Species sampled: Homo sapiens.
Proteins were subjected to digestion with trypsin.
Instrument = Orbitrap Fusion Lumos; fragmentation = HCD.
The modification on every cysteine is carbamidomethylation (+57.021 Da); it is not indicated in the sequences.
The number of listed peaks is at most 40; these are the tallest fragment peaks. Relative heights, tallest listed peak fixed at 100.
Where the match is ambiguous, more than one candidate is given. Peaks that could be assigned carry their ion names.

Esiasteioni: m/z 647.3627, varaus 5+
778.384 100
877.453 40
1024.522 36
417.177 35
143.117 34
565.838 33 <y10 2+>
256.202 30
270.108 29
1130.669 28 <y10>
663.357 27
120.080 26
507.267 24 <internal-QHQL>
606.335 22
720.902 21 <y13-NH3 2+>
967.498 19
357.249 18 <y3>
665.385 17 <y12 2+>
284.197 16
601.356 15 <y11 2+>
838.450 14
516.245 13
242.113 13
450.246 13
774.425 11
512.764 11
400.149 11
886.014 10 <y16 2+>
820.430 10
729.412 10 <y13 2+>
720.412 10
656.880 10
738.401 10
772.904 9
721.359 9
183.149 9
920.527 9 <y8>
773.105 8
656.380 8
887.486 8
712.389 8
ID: IIQTAQTT[Phospho]PVQTVTIVQQAPLGQHQLPIK via the M+1 peak (low, 45%) / IIQT[Phospho]AQTTPVQTVTIVQQAPLGQHQLPIK via the M+1 peak (very low, 25%) / IIQTAQT[Phospho]TPVQTVTIVQQAPLGQHQLPIK via the M+1 peak (very low, 15%) / IIQTAQTTPVQT[Phospho]VTIVQQAPLGQHQLPIK via the M+1 peak (very low, 10%)
From protein: Forkhead box protein K2 (FOXK2, Q01167)
Species: Homo sapiens
Observed mass: 3231.777 Da (M+1 peak)